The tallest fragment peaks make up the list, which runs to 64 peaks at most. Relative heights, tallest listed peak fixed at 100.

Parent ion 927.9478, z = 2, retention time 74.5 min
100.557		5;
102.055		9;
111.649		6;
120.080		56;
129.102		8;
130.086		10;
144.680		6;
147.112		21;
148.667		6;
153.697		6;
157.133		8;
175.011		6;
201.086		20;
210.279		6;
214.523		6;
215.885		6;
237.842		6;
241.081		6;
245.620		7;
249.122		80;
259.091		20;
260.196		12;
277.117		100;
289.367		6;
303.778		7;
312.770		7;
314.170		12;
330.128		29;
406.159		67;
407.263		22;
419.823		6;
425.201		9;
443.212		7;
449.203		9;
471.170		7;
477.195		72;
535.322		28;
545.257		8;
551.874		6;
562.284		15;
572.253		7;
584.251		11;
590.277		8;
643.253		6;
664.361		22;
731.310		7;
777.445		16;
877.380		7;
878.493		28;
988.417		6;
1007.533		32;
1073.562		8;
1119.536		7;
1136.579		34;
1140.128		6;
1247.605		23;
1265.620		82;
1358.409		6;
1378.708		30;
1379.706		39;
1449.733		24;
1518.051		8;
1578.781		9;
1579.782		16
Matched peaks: 147.112 y1 +K, 260.196 y2 +L, 407.263 y3 +F, 535.322 y4 +Q, 664.361 y5 +E, 777.445 y6 +L, 878.493 y7 +T, 1007.533 y8 +E, 1136.579 y9 +E, 1265.620 y10 +E, 1378.708 y11 +I, 1449.733 y12 +A, 1578.781 y13 +E, 277.117 b2 +FE, 406.159 b3 +E, 477.195 b4 +A, 590.277 b5 +I, 129.102 y1-18, 130.086 y1-17, 1247.605 y10-18, 249.122 a2, 449.203 a4, 562.284 a5, 201.086 internal EA, 241.081 internal EE-18, 259.091 internal EE, 314.170 internal EAI, 330.128 internal EEA, 443.212 internal EEAI, 102.055 imm(E), 120.080 imm(F), 1379.706 y11 iso1, 1579.782 y13 iso1
Peptide: FEEAIEEETLEQFLK
ID confidence: 99%
Next best: none in contention
Molecular formula: C84H127N17O30; Theoretical neutral mass: 1853.8935 Da; Precursor mass error: -6.7 ppm; Backbone bonds with an ion: 13 of 14; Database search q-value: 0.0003; Neutral mass: 1853.881 Da

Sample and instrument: Taxon: Actinia fragacea. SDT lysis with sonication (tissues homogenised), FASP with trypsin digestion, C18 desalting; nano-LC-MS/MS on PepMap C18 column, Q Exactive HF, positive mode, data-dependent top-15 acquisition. The digest was prepared with trypsin. Precursors were fragmented using HCD; instrument: Q Exactive HF.